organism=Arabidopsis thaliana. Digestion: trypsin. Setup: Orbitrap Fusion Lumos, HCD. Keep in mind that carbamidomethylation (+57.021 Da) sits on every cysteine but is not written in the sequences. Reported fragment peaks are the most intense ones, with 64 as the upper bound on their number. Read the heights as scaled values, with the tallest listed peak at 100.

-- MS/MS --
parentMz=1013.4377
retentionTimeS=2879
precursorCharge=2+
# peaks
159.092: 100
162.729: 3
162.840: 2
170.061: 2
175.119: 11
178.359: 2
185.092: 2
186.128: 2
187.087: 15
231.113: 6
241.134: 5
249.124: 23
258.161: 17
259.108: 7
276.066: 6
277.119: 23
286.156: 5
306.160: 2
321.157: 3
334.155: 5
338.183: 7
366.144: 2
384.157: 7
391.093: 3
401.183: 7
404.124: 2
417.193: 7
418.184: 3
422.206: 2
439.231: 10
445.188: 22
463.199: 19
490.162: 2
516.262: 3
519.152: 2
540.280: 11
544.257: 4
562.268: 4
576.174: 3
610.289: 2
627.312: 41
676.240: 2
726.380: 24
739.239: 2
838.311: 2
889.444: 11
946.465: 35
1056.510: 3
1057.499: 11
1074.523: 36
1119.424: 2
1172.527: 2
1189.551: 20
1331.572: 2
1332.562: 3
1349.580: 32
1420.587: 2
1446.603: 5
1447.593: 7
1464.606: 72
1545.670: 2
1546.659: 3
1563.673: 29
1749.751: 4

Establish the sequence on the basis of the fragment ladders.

A neutral mass of 2024.861 Da follows from the precursor at m/z 1013.4377 with charge 2+.

y series (read from the C-terminus; start 19.018, water plus a proton):
y1 175.119: +156.101 = R
y2 338.183: +163.064 = Y
y3 439.231: +101.048 = T
y4 540.280: +101.049 = T
y5 627.312: +87.032 = S
y6 726.380: +99.068 = V
y7 889.444: +163.064 = Y
y8 946.465: +57.021 = G
y9 1074.523: +128.058 = Q
y10 1189.551: +115.028 = D
y11 1349.580: +160.029 = C(+57.02)
y12 1464.606: +115.026 = D
y13 1563.673: +99.067 = V
y14 1749.751: +186.078 = W
Delta (MH+ - last y): 276.12 = a gap that fits E + F (order open)

b series read N-terminus first; origin at a proton (1.007):
b2 277.119: +276.112 = a gap that fits E + F (order open)
b3 463.199: +186.080 = W
b4 562.268: +99.069 = V

So far the sequence reads (276.112 Da)WVDCDQGYVSTTYR, with masses in place of the unread parts.

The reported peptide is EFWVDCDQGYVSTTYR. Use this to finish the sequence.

The gap of 276.112 is EF, calculated 276.111.
The whole peptide comes to 2024.857 Da, against 2024.861 measured.

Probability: 99%
Peak identities: W immonium = 159.092, y1 = 175.119, a2 = 249.124, WV-CO internal = 258.161, b2-H2O = 259.108, DC internal = 276.066, b2 = 277.119, WV internal = 286.156, FW-CO internal = 306.160, y2-NH3 = 321.157, FW internal = 334.155, y2 = 338.183, DCD internal = 391.093, WVD internal = 401.183, CDQ internal = 404.124, y3-NH3 = 422.206, y3 = 439.231, b3-H2O = 445.188, b3 = 463.199, VDCD internal = 490.162, DCDQ internal = 519.152, y4 = 540.280, b4-H2O = 544.257, b4 = 562.268, y5-NH3 = 610.289, y5 = 627.312, y6 = 726.380, y7 = 889.444, y8 = 946.465, y9-H2O = 1056.510, y9-NH3 = 1057.499, y9 = 1074.523, b9-H2O = 1119.424, y10-NH3 = 1172.527, y10 = 1189.551, y11-H2O = 1331.572, y11-NH3 = 1332.562, y11 = 1349.580, y12-H2O = 1446.603, y12-NH3 = 1447.593, y12 = 1464.606, y13-H2O = 1545.670, y13-NH3 = 1546.659, y13 = 1563.673, y14 = 1749.751